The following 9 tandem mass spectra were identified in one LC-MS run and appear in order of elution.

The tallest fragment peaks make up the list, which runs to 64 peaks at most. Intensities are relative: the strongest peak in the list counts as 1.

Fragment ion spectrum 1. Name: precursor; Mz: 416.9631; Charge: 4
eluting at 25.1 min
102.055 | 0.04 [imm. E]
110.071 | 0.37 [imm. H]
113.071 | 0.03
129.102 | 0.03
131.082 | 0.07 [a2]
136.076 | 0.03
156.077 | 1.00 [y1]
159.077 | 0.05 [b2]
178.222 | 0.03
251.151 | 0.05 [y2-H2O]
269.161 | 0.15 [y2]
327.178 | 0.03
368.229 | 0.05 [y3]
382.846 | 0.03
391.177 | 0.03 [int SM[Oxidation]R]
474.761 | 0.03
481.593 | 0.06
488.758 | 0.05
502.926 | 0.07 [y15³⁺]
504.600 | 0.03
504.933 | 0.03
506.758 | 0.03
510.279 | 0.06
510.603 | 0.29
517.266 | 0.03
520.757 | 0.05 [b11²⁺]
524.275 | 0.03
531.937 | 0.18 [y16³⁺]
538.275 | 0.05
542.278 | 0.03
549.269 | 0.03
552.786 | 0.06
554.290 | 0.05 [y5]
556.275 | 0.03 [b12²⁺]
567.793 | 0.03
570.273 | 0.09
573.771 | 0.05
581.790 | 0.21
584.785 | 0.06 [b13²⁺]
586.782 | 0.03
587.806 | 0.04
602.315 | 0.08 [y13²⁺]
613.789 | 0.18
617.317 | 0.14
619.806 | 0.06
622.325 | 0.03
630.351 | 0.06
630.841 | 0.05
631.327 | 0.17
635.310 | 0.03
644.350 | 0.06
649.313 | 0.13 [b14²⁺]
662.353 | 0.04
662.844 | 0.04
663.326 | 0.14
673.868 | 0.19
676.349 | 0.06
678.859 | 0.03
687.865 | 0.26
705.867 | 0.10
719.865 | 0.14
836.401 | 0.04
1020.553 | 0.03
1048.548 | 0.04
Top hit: ASM[Oxidation]RPPGRGGGAGEVLH
Chance of being right: 0.98
Other candidates: none close
Elemental formula: C68H113N25O22S
Intensity explained: 43%
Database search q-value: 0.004

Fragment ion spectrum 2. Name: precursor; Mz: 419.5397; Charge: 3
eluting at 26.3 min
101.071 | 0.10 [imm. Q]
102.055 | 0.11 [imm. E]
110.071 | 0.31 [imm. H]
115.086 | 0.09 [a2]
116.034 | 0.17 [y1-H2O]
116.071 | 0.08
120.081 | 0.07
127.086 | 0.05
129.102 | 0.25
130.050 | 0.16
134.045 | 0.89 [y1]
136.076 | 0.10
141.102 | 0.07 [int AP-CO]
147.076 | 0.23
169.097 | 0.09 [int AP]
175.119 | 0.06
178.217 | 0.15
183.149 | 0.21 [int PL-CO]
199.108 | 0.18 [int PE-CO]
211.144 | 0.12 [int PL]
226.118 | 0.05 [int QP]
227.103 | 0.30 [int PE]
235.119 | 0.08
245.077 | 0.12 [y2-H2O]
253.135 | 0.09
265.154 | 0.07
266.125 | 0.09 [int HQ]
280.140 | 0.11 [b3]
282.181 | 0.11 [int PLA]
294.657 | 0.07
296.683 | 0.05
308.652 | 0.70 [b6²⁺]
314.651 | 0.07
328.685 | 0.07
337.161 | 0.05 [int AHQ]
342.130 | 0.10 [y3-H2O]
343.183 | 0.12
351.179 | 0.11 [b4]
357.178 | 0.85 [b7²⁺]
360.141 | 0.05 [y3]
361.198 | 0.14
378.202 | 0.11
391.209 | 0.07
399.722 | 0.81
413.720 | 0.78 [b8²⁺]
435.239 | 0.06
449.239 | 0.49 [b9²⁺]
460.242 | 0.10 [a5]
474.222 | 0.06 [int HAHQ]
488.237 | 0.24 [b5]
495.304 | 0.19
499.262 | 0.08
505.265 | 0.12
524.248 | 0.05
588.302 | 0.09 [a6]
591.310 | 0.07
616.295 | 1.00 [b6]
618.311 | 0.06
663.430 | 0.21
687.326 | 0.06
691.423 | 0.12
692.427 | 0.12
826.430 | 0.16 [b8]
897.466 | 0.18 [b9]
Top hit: AAHAHQPLAPED
Chance of being right: 0.98
Other candidates: none close
Elemental formula: C54H81N17O18
Intensity explained: 67%
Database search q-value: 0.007

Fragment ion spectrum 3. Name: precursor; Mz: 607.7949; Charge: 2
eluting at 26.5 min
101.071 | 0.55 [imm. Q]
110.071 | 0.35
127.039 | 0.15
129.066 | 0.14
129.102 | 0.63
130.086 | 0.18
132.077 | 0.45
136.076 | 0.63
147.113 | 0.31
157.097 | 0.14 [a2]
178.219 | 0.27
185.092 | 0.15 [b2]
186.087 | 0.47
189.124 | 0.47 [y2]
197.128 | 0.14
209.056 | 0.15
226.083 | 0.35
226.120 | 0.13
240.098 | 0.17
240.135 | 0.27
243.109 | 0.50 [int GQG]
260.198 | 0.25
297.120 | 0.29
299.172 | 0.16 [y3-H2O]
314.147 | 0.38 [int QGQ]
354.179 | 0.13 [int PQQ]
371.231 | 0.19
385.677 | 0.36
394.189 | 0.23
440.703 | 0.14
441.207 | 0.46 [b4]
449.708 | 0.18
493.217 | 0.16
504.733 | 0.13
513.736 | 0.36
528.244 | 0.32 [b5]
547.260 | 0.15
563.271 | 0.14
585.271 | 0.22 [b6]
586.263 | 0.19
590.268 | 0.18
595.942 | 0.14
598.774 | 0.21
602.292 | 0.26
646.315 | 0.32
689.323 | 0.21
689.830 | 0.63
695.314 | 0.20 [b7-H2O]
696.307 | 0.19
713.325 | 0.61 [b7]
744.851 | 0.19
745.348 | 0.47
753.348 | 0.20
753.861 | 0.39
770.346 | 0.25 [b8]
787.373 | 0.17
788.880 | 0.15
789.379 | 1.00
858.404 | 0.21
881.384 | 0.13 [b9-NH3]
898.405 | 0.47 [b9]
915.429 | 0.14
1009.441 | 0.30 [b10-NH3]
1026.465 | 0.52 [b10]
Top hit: SPQQSGQGQQLG
Chance of being right: 0.98
Other candidates: none close
Elemental formula: C48H79N17O20
Intensity explained: 32%
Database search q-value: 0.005

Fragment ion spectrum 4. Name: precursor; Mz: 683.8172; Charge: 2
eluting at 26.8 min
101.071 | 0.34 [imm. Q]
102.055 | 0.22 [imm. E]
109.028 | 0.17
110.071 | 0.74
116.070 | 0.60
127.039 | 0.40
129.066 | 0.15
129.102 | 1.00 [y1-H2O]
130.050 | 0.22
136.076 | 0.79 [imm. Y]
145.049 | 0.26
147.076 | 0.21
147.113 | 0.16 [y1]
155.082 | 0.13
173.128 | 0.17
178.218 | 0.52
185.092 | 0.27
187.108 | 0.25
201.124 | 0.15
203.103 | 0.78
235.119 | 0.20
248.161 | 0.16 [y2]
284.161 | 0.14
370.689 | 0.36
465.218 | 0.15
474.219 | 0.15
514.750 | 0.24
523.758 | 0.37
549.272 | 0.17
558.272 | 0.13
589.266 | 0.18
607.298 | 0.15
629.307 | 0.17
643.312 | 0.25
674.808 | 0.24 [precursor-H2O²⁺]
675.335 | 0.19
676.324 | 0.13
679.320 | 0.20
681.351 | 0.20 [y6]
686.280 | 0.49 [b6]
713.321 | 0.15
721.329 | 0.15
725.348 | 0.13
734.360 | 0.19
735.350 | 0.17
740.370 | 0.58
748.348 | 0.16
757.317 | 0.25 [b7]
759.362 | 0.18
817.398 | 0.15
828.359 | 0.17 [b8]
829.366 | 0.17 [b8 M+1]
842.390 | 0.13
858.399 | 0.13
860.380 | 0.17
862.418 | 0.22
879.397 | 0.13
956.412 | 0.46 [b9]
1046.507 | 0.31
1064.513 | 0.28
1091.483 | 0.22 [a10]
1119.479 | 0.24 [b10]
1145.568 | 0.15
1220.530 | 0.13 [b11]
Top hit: [Gln->pyro-Glu]-QERSSDAAQYTK
Chance of being right: 0.99
Other candidates: none close
Elemental formula: C56H87N17O23
Intensity explained: 31%
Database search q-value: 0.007

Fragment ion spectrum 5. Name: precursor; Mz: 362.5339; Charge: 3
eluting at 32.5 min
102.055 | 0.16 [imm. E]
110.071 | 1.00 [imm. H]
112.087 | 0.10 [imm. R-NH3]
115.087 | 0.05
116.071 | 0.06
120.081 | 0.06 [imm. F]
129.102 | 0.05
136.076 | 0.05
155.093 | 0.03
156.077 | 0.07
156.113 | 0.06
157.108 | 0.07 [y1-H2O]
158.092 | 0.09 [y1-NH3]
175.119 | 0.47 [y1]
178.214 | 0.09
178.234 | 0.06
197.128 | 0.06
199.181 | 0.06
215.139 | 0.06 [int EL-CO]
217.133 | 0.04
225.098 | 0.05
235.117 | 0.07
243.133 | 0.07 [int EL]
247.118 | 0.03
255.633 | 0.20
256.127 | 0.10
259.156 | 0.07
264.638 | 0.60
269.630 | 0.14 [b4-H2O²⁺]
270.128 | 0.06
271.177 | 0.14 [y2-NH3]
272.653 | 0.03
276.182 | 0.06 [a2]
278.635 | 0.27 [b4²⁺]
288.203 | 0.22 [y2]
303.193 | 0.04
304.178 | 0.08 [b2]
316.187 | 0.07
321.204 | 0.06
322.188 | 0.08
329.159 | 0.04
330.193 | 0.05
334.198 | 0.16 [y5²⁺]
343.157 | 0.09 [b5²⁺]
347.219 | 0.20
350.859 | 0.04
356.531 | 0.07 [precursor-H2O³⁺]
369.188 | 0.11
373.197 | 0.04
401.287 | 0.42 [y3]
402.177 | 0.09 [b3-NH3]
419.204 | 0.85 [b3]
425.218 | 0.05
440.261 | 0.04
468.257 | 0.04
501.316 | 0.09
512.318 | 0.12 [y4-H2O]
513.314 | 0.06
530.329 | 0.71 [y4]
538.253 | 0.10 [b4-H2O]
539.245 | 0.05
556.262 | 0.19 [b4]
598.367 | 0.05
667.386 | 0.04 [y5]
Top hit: RFDHELIR
Chance of being right: 0.95
Other candidates: none close
Elemental formula: C48H76N16O13
Intensity explained: 66%
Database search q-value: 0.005

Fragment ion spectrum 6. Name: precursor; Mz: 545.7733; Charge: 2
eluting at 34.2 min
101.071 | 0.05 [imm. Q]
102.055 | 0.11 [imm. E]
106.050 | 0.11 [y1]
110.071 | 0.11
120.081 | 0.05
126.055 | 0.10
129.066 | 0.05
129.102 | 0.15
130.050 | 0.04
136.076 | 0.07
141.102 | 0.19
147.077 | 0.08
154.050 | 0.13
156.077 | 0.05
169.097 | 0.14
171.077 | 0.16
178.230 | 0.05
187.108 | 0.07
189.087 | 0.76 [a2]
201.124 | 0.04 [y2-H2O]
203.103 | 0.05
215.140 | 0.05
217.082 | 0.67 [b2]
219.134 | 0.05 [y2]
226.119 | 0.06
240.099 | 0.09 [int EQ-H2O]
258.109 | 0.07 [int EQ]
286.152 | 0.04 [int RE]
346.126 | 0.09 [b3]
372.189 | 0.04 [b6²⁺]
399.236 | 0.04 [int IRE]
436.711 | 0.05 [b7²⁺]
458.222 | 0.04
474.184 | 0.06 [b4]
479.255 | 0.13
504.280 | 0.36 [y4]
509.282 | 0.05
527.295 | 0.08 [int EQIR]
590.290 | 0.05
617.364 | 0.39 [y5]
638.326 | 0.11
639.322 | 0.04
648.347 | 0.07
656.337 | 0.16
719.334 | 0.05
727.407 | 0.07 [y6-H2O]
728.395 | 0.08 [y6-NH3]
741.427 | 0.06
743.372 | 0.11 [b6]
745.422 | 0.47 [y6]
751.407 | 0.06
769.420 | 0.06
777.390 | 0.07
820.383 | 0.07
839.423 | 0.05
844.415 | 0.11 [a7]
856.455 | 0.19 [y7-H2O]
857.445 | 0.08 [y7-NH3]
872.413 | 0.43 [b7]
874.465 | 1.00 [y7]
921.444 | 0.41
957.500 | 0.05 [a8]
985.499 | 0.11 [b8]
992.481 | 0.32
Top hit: SEEQIRELS
Chance of being right: 0.98
Other candidates: none close
Elemental formula: C44H75N13O19
Intensity explained: 63%
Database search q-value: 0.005

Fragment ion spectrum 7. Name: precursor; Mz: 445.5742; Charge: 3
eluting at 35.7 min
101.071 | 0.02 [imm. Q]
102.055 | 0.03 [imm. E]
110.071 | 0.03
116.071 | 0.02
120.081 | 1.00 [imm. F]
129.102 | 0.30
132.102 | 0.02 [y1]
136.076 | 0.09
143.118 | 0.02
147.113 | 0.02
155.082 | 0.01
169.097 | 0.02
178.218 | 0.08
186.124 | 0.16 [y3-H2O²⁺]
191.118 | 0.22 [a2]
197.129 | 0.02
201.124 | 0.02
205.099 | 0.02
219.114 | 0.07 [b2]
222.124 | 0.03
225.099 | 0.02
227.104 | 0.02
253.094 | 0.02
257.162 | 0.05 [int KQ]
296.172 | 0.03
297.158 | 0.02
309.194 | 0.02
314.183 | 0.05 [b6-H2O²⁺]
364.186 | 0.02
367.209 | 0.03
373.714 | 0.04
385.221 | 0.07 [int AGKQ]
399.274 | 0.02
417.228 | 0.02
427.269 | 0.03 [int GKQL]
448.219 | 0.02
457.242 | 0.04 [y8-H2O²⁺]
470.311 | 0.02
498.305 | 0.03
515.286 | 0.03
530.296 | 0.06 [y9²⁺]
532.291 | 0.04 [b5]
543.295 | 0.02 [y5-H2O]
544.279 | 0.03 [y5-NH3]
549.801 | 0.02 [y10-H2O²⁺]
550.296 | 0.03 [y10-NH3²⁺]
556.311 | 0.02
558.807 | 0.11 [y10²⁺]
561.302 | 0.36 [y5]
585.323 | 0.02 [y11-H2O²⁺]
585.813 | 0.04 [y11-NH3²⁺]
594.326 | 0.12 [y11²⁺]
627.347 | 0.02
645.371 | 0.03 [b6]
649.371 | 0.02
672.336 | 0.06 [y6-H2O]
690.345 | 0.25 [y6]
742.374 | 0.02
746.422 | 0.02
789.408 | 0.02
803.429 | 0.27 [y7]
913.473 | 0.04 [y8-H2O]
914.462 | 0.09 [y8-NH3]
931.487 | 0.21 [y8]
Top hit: FAGKQLEDGRTL
Chance of being right: 0.99
Other candidates: none close
Elemental formula: C58H95N17O19
Intensity explained: 75%
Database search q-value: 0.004

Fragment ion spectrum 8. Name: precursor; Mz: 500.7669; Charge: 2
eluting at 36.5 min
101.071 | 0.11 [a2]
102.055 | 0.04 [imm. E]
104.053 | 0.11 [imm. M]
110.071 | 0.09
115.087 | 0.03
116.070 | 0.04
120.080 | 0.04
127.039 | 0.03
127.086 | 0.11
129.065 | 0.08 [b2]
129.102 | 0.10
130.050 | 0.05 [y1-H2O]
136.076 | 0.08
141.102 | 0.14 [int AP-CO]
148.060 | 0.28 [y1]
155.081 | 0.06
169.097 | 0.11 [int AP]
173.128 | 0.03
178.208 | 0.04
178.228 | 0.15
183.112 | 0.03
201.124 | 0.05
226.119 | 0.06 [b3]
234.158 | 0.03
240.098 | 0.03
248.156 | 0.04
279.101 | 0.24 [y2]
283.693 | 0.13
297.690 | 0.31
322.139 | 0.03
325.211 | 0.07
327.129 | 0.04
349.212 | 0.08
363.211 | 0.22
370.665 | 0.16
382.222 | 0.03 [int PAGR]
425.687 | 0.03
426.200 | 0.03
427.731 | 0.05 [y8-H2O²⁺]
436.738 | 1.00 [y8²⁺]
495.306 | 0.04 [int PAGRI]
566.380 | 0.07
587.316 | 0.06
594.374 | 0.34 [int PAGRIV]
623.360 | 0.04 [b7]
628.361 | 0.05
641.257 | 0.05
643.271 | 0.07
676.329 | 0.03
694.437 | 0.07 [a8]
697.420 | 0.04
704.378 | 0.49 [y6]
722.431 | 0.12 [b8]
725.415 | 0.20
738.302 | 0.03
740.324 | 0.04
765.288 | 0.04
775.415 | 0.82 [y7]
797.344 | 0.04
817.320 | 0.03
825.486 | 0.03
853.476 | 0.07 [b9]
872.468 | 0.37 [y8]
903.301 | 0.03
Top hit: GAPAGRIVME
Chance of being right: 0.95
Other candidates: none close
Elemental formula: C42H73N13O13S
Intensity explained: 62%
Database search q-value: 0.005

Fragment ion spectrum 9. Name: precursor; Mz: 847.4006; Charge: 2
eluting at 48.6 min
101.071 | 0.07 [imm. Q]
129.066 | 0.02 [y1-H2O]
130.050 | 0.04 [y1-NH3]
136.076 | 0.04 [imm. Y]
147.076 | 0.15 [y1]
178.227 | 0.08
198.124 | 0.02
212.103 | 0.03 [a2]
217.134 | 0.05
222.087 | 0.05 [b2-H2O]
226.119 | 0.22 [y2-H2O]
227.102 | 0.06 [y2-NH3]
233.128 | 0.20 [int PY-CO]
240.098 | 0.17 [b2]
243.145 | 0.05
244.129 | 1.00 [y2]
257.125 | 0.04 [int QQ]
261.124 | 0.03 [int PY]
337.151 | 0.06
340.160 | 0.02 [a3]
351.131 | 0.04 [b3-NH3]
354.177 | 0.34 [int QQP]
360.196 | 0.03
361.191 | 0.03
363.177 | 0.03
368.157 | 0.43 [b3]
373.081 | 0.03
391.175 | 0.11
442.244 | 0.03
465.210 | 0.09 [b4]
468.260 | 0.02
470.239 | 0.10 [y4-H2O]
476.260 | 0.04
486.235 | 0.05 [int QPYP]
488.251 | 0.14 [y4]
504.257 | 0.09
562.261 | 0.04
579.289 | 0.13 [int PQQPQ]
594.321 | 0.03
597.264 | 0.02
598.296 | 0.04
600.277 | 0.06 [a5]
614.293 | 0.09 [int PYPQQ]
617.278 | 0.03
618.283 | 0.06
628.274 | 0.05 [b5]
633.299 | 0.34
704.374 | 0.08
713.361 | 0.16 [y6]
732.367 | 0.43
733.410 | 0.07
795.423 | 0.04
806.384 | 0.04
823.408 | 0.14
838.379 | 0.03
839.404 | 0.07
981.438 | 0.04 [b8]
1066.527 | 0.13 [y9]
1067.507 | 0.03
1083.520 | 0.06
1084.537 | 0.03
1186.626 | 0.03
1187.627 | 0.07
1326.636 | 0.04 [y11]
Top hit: [Gln->pyro-Glu]-QQQPYPQQPQPFPQ
Chance of being right: 0.99
Other candidates: none close
Elemental formula: C78H108N20O23
Intensity explained: 63%
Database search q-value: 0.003

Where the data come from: Species in the dataset: Hordeum vulgare subsp. vulgare and Komagataella phaffii. The study characterises the cleavage specificity of recombinant barley endoprotease B, secreted by Komagataella phaffii, in four brewing matrices (raw barley, malt, wort and beer). Matrix extracts were incubated in triplicate with the enzyme or with water as a reference. Released peptides were analysed by peptidomics to derive cleavage motifs and gluten peptide hydrolysis. Protease: none. The spectra come from Orbitrap Fusion Lumos, and fragmentation was by HCD.